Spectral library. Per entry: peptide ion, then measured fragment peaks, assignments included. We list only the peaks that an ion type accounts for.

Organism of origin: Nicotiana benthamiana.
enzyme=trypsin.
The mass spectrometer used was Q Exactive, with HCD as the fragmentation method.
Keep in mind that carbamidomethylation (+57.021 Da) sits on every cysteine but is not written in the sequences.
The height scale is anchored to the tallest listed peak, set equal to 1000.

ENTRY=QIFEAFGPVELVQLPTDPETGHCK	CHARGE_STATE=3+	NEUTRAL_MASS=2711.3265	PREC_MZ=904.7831
m/z, INTENSITY, Annotation
1141.494, 1000, y10
828.366, 567, y7
214.154, 336, a2
1254.580, 200, y11
1365.612, 156, y12-NH3
571.245, 155, y10^2
1118.554, 152, b10
197.129, 147, int. PV
277.118, 138, int. FE
989.496, 136, b9
242.149, 136, b2
228.134, 114, int. VQ
572.268, 113, b5-NH3
501.232, 112, y4
348.156, 111, int. FEA
1382.630, 97, y12
383.192, 94, int. GPVE
1100.543, 89, b10-H2O
169.133, 86, int. PV-CO
736.367, 85, b6
372.192, 81, b3-NH3
1481.705, 76, y13
602.275, 73, y5
1231.632, 67, b11
1123.490, 65, y10-H2O
943.400, 64, y8
793.388, 64, b7
326.171, 60, int. PVE
254.150, 57, int. GPV
971.498, 56, b9-H2O
314.136, 55, int. PTD
213.160, 54, int. LV
341.218, 50, int. LVQ
810.352, 48, y7-H2O
589.299, 47, b5
1330.687, 47, b12
1214.626, 47, b11-NH3
END
Confidence in the match: 0.99

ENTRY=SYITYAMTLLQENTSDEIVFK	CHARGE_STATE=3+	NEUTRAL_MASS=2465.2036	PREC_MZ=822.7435
m/z, INTENSITY, Annotation
223.107, 1000, a2
251.102, 644, b2
1181.565, 398, y10
1052.526, 360, y9
294.181, 331, y2
837.434, 296, y7
1309.620, 266, y11
1292.595, 226, y11-NH3
393.249, 223, y3
938.481, 197, y8
215.138, 188, int. IT
1422.710, 178, y12
447.225, 147, b4-H2O
1164.536, 145, y10-NH3
681.323, 143, b6-H2O
187.144, 139, int. IT-CO
635.377, 135, y5
465.232, 130, b4
913.407, 129, b8-H2O
336.154, 127, int. TYA
364.185, 124, b3
1035.509, 112, y9-NH3
610.283, 102, b5-H2O
646.311, 102, y11-H2O^2
1405.676, 101, y12-NH3
265.116, 99, int. TY
1163.546, 96, y10-H2O
242.149, 92, int. LQ
1026.505, 86, b9-H2O
699.335, 85, b6
506.335, 85, y4
1291.606, 85, y11-H2O
258.108, 82, int. QE
750.406, 72, y6
518.258, 71, y9-NH3^2
703.351, 68, y12-NH3^2
449.238, 64, int. ITYA
417.212, 62, int. AMTL
931.420, 56, b8
END
Confidence in the match: 0.99

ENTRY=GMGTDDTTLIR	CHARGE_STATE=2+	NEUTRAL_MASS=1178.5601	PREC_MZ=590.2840
m/z, INTENSITY, Annotation
991.503, 1000, y9
833.435, 553, y7
161.074, 447, a2
718.408, 375, y6
175.119, 340, y1
189.069, 295, b2
603.382, 287, y5
934.482, 190, y8
973.491, 172, y9-H2O
487.251, 167, y9-H2O^2
502.334, 164, y4
288.202, 159, y2
401.286, 121, y3
159.077, 117, int. GT
246.090, 86, b3
215.138, 64, int. TL
815.425, 59, y7-H2O
187.143, 46, int. TL-CO
END
Confidence in the match: 0.90